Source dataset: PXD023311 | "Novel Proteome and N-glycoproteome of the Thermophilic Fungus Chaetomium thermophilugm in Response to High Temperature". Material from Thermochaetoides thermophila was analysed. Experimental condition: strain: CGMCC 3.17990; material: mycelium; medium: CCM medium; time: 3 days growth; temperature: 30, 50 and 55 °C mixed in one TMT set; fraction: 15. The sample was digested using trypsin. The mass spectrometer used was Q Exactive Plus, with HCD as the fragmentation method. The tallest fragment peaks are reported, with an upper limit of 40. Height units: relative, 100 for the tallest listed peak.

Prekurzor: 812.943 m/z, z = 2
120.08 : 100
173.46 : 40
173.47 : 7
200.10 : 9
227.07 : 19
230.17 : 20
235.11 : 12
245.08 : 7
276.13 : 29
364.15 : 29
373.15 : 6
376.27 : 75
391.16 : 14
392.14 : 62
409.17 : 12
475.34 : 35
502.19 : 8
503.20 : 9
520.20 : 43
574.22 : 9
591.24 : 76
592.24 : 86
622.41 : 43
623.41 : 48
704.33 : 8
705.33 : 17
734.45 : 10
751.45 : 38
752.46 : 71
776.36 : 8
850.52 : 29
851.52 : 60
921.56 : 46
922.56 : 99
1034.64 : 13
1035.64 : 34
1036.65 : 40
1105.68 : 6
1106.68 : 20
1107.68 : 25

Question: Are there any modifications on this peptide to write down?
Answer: Yes; acetylation on the N-terminus and a TMT 6/10/11-plex tag on K12.

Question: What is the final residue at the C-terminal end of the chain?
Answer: Residue: lysine (K).

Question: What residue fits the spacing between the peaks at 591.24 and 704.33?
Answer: Observed difference: 113.09. Matching residue: leucine or isoleucine (L/I). Residue mass: 113.08.

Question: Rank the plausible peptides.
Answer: [+42.0106]-SDFQAIAVEFVK[+229.1629] (very high, 99%)

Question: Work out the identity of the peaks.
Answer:
376.27 y1
475.34 y2
622.41 y3
751.45 y4
850.52 y5
921.56 y6
1034.64 y7
1105.68 y8
245.08 b2
392.14 b3
520.20 b4
591.24 b5
704.33 b6
227.07 b2-18
502.19 b4-18
364.15 a3
200.10 QA internal
276.13 FQ internal
391.16 DFQ internal
120.08 imm F
230.17 whole tag

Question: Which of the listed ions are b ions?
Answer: b2, b3, b4, b5 and b6.